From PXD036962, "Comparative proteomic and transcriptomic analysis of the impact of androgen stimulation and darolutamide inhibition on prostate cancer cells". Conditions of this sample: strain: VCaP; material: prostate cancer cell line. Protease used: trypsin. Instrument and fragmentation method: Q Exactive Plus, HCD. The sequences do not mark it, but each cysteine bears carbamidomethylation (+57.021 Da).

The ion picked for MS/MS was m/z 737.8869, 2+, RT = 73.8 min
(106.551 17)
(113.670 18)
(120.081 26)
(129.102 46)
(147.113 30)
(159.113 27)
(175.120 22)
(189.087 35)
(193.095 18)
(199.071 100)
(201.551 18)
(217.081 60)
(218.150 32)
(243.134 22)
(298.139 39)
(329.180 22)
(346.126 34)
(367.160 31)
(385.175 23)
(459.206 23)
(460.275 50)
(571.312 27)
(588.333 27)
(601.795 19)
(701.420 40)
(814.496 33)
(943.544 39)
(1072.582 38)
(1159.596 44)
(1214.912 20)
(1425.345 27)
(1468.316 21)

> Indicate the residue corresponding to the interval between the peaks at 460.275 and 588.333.
Gap 128.058: glutamine (Q), residue mass 128.059.

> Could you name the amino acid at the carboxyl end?
It is lysine (K).

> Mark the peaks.
147.113: y1
218.150: y2
460.275: y4
588.333: y5
701.420: y6
814.496: y7
943.544: y8
1072.582: y9
217.081: b2
129.102: y1-H2O
329.180: y3-H2O
571.312: y5-NH3
199.071: b2-H2O
298.139: b3-H2O
385.175: b4-H2O
189.087: a2
243.134: internal-EL
346.126: internal-SEE
459.206: internal-SEEL

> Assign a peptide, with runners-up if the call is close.
ESVSEELLQLEAK
Match probability: 99%
Competing matches: none

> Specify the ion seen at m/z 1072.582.
The m/z 1072.582 peak is y9, meaning the last 9 residues (EELLQLEAK), charge 1+.

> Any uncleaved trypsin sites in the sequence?
Count: 0.